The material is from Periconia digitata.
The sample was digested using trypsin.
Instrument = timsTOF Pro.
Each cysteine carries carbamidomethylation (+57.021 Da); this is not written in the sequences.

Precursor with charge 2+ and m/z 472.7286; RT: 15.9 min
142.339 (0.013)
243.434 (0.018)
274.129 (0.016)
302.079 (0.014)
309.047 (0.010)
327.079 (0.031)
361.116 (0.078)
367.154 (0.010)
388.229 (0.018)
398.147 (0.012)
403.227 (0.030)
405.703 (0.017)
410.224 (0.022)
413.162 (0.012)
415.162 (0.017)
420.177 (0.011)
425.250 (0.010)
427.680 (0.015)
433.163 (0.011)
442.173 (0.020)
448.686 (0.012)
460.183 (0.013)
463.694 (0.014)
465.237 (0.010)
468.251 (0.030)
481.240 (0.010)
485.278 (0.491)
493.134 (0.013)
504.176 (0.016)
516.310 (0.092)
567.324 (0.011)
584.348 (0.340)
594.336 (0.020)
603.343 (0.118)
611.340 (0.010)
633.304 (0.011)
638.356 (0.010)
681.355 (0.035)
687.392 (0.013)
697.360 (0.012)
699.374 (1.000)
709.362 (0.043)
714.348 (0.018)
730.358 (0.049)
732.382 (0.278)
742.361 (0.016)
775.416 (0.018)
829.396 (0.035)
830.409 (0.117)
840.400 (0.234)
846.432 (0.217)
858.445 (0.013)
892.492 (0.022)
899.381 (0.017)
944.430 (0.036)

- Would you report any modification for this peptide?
  No.

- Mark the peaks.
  [(388.229, "y3 +NVR"), (485.278, "y4 +P"), (584.348, "y5 +V"), (699.374, "y6 +D"), (830.409, "y7 +M"), (361.116, "b3 +NMD"), (460.183, "b4 +V"), (468.251, "y4-NH3"), (567.324, "y5-NH3"), (681.355, "y6-H2O"), (442.173, "b4-H2O")]

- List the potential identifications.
  NMDVPNVR (prob. 99%)

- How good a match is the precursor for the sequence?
  The error is -12.6 ppm relative to the theoretical m/z of 472.7346.

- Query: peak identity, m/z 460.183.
  What appears at m/z 460.183 is b4, namely the first 4 residues (NMDV), charge 1+.